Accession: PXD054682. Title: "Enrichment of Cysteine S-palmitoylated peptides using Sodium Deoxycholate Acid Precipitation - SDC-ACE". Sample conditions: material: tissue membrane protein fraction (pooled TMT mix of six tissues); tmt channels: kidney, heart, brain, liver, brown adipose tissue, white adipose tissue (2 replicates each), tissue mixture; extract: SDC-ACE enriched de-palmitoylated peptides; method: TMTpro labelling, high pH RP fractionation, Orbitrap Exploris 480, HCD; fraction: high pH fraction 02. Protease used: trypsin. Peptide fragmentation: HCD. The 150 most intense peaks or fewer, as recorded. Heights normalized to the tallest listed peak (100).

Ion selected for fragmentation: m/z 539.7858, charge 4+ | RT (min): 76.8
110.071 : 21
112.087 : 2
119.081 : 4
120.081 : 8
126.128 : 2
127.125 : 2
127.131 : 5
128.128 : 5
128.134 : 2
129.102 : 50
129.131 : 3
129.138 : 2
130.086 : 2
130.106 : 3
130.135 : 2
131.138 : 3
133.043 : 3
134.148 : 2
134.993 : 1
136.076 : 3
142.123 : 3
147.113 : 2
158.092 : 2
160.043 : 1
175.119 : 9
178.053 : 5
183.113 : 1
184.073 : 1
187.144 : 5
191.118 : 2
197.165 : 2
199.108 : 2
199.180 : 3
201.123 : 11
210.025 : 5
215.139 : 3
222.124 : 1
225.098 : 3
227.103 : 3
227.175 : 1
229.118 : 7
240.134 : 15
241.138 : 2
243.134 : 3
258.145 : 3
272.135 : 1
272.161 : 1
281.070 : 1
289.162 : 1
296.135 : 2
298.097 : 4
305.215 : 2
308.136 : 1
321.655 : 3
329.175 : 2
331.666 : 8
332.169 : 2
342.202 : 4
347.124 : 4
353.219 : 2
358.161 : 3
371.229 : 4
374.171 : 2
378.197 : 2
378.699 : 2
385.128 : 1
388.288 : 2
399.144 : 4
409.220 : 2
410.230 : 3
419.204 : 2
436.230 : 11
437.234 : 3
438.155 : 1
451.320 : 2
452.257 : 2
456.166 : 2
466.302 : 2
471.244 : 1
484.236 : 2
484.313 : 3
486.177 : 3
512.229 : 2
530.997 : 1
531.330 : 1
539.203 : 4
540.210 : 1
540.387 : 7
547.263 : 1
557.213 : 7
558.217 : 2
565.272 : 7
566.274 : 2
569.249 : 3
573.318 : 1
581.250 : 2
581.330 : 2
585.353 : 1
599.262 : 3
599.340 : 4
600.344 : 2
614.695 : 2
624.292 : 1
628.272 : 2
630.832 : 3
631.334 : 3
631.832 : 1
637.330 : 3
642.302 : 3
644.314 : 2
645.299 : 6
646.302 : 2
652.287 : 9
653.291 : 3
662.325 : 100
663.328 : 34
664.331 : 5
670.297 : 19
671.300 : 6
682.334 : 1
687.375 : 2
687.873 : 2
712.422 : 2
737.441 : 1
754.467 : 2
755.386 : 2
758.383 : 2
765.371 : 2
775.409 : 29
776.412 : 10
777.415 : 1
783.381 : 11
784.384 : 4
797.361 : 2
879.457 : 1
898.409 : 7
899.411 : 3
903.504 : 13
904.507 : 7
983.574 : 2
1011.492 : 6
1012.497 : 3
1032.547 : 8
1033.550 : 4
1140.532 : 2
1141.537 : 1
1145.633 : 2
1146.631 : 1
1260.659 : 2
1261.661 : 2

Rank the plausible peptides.
ITC[Carbamidomethyl]HSALLDLEKLPEFNR
Probability correct: 0.99

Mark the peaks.
y1: 175.119
y2: 289.162
y3: 436.230
y4: 565.272
y5: 662.325
y5++: 331.666
y6: 775.409
y7: 903.504
y7++: 452.257
y8: 1032.547
y9: 1145.633
y9++: 573.318
y10: 1260.659
y10++: 630.832
y11++: 687.375
b2: 215.139
b4: 512.229
b5: 599.262
b6: 670.297
b7: 783.381
b9: 1011.492
y1-NH3: 158.092
y2-NH3: 272.135
y3-NH3: 419.204
y4-H2O: 547.263
y5-H2O: 644.314
y5-NH3: 645.299
y6-NH3: 758.383
b5-H2O: 581.250
b6-H2O: 652.287
b7-H2O: 765.371
a2: 187.144
a4: 484.236
a6: 642.302
a7: 755.386
int PE-CO: 199.108
int LL-CO: 199.180
int LD-CO: 201.123
int HS: 225.098
int PE: 227.103
int LL: 227.175
int LD: 229.118
int EK-H2O: 240.134
int LE: 243.134
int EK: 258.145
int SAL: 272.161
int HSA: 296.135
int C[Carbamidomethyl]H: 298.097
int LLD: 342.202
int LEK-H2O: 353.219
int DLE: 358.161
int LEK: 371.229
int PEF: 374.171
int C[Carbamidomethyl]HS: 385.128
int TC[Carbamidomethyl]H: 399.144
int HSAL: 409.220
int C[Carbamidomethyl]HSA: 456.166
int LDLE: 471.244
int LEKL: 484.313
int TC[Carbamidomethyl]HS: 486.177
H immonium: 110.071
R-NH3 immonium: 112.087
F immonium: 120.081
C(cam) immonium: 133.043
int EK-H2O isotope: 241.138
y5++ isotope: 332.169
y3 isotope: 437.234
y4 isotope: 566.274
y10++ isotope: 631.334
y10++ 2nd isotope: 631.832
y5-NH3 isotope: 646.302
b6-H2O isotope: 653.291
y5 isotope: 663.328
y5 2nd isotope: 664.331
b6 isotope: 671.300
y11++ isotope: 687.873
y6 isotope: 776.412
y6 2nd isotope: 777.415
b7 isotope: 784.384
y7 isotope: 904.507
b9 isotope: 1012.497
y8 isotope: 1033.550
y9 isotope: 1146.631
y10 isotope: 1261.661